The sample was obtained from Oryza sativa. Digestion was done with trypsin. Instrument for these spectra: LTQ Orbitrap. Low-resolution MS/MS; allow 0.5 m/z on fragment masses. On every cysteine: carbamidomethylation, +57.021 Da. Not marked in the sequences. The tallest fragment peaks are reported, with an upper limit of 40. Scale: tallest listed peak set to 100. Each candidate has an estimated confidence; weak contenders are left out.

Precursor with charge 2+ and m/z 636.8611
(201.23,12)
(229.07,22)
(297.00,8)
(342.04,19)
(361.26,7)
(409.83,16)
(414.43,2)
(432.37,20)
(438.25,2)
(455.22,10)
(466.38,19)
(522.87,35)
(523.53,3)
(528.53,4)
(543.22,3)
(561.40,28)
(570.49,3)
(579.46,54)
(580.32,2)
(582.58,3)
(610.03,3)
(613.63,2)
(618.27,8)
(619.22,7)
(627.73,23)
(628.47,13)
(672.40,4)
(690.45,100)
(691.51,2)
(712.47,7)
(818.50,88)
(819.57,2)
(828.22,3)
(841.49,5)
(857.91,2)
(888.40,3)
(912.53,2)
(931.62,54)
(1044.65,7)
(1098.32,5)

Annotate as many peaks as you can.
690.45 is y6; 818.50 is y7; 931.62 is y8; 579.46 is y10²⁺; 522.87 is y9²⁺; 561.40 is y5; 627.73 is precursor-H2O²⁺; 229.07 is b2; 432.37 is y4; 466.38 is y8²⁺; 342.04 is b3; 409.83 is y7²⁺; 201.23 is a2; 455.22 is b4; 1044.65 is y9; 712.47 is b6; 361.26 is y3; 841.49 is b7; 672.40 is y6-H2O; 543.22 is y5-H2O; 414.43 is y4-H2O; 912.53 is b8; 819.57 is y7 13C; 691.51 is y6 13C

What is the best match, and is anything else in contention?
1) DLLLKEEASVR: high